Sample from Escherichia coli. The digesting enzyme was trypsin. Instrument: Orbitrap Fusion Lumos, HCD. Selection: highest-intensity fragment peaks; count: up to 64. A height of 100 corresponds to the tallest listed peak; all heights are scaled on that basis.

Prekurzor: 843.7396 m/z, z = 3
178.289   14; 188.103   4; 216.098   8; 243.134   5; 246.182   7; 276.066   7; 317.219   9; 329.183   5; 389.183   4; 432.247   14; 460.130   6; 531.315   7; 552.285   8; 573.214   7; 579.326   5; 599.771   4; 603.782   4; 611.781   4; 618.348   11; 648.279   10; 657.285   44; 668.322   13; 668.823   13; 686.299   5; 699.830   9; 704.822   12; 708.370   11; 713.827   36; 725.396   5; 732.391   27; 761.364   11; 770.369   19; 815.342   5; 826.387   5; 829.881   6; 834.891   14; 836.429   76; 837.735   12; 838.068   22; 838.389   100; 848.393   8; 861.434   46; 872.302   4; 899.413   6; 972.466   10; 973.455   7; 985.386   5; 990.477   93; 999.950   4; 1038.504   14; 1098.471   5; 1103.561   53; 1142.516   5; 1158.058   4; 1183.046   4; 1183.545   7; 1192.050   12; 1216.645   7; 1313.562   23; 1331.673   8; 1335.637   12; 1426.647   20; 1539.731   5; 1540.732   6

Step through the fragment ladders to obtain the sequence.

In neutral form, the 3+ precursor at m/z 843.7396 has a mass of 2528.197 Da.

y series | from C-terminus | start H2O + H+ (19.018):
y2 246.182: +227.164 = perhaps K + V (order unknown)
y3 317.219: +71.037 = A
y4 432.247: +115.028 = D
y5 531.315: +99.068 = V
y6 618.348: +87.033 = S
y7 732.391: +114.043 = N
y8 861.434: +129.043 = E
y9 990.477: +129.043 = E
y10 1103.561: +113.084 = L/I
y11 1216.645: +113.084 = L/I
y12 1331.673: +115.028 = D
End of the y ladder to MH+: 1197.53 = an unresolved gap

b series, N-terminal residue first, counted from a proton (1.007):
b2 216.098: +215.091 = perhaps N + T, or Q + S (order unknown)
b3 329.183: +113.085 = L/I
b5 579.326: +250.143 = perhaps H + L/I (order unknown)
b6 708.370: +129.044 = E
b7 836.429: +128.059 = Q
b? 1038.504: +202.075 = perhaps A + M, or D + S (order unknown)
b? 1313.562: +275.058 = perhaps C(+57.02) + D (order unknown)
b? 1426.647: +113.085 = L/I
b? 1539.731: +113.084 = L/I

Joining the ladders at b 1038.504 and y 1331.673: 160.03 = C(+57.02)

The steps fix [215.091 Da]L[250.143 Da]EQ[202.075 Da]C(cam)DLLEENSVDA[227.164 Da], where a mass stands for residues that they leave open. L stands for leucine or isoleucine, which have the same mass.

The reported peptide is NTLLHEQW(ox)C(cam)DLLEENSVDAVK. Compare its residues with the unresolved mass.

Gap 215.091 -> NT (215.091)
Gap 250.143 -> LH (250.143)
Gap 202.075 -> W(ox) (202.074)
Gap 227.164 -> VK (227.163)
Its calculated mass is 2528.185 Da, and the precursor gives 2528.197.

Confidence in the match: 90%
Fragment assignments: 838.389 y14-H2O²⁺ | 990.477 y9 | 836.429 b7 | 1103.561 y10 | 861.434 y8 | 657.285 b10²⁺ | 713.827 b11²⁺ | 732.391 y7 | 1313.562 b10 | 838.068 precursor-NH3³⁺ | 1426.647 b11 | 770.369 b12²⁺ | 834.891 b13²⁺ | 432.247 y4 | 1038.504 b8 | 837.735 precursor-H2O³⁺ | 1192.050 b20²⁺ | 704.822 b11-H2O²⁺ | 708.370 b6 | 618.348 y6 | 761.364 b12-H2O²⁺ | 648.279 b10-H2O²⁺ | 972.466 y9-H2O | 317.219 y3 | 216.098 b2 | 552.285 y10²⁺ | 1331.673 y12 | 276.066 C(cam)D internal | 973.455 y9-NH3 | 1216.645 y11 | 531.315 y5 | 246.182 y2 | 1183.545 b20-NH3²⁺ | 899.413 b14²⁺ | 1540.732 b12 M+1 | 1539.731 b12 | 329.183 b3 | 1142.516 b19²⁺ | 579.326 b5 | 243.134 LE internal | 599.771 b9²⁺ | 999.950 b16²⁺ | 188.103 a2 | 1183.046 b20-H2O²⁺